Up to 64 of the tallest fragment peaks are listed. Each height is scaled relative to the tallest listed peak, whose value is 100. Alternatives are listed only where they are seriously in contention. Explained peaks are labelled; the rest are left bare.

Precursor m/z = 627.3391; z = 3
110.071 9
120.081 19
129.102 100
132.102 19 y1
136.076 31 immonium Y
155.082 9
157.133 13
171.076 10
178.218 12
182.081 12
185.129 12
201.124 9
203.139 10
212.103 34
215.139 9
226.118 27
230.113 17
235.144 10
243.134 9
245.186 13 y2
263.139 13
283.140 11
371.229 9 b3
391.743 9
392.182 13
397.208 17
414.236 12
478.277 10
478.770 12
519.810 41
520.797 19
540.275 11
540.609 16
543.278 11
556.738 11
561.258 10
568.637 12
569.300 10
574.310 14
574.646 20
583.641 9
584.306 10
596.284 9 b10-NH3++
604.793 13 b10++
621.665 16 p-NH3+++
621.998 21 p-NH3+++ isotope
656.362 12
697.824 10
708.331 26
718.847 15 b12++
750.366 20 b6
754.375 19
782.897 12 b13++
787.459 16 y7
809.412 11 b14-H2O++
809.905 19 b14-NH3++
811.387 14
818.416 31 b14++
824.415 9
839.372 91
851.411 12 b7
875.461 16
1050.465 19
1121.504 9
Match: KLEDTYTNKDLDKALL, secure, 99%
Modified residues: none; Elemental formula: C83H138N20O29; Error: +0.9 ppm; Backbone bonds with an ion: 9 of 15; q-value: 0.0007; Neutral mass: 1878.995 Da

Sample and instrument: The sample originates from Homo sapiens. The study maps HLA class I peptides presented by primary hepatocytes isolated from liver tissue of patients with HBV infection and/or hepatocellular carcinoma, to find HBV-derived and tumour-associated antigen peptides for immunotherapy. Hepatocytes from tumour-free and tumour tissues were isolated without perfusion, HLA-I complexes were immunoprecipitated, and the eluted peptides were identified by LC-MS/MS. Conditions of this sample: extract: HLA-I bound peptides (immunoprecipitation). Take into account that no protease digestion was applied to these peptides. MS instrument: Orbitrap Fusion Lumos | fragmentation: HCD.